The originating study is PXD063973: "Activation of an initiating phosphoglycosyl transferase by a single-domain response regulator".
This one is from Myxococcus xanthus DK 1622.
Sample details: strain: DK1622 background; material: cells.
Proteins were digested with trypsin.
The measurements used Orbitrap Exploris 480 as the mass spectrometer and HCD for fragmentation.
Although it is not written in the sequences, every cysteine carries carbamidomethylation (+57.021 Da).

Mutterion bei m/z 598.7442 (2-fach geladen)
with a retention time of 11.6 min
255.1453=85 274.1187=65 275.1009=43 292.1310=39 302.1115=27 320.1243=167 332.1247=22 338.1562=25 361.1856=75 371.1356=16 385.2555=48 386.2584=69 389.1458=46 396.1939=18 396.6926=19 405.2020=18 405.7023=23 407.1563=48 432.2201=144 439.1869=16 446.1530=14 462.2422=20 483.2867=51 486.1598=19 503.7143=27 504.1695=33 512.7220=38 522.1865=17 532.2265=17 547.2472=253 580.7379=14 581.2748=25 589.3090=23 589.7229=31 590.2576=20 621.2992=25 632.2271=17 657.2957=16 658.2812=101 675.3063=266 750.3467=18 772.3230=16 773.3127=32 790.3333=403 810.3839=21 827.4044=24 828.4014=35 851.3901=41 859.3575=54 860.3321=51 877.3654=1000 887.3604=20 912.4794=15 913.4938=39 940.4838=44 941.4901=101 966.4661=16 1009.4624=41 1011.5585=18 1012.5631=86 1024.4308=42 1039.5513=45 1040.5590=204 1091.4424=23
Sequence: DGFSDQDADAR (99%)
Modifications: none | Formula: C47H69N15O22 | Monoisotopic mass: 1195.4742 Da | Matched intensity: 67% | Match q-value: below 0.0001 | Source protein: Uncharacterized protein (MXAN_4553, Q1D3Q2) | Protein's organism: Myxococcus xanthus | Residues the ladder does not order: D1-G2, D9-R11
Assignments: 292.1310 a3 | 302.1115 b3-18 | 320.1243 b3 | 338.1562 y6(2+) | 361.1856 y3 | 389.1458 b4-18 | 407.1563 b4 | 432.2201 y4 | 439.1869 y8(2+) | 446.1530 int. SDQD | 503.7143 y9-18(2+) | 504.1695 b5-18 | 512.7220 y9(2+) | 522.1865 b5 | 532.2265 y10-18(2+) | 547.2472 y5 | 632.2271 b6-18 | 657.2957 y6-18 | 658.2812 y6-17 | 675.3063 y6 | 772.3230 y7-18 | 773.3127 y7-17 | 790.3333 y7 | 859.3575 y8-18 | 860.3321 y8-17 | 877.3654 y8 | 1024.4308 y9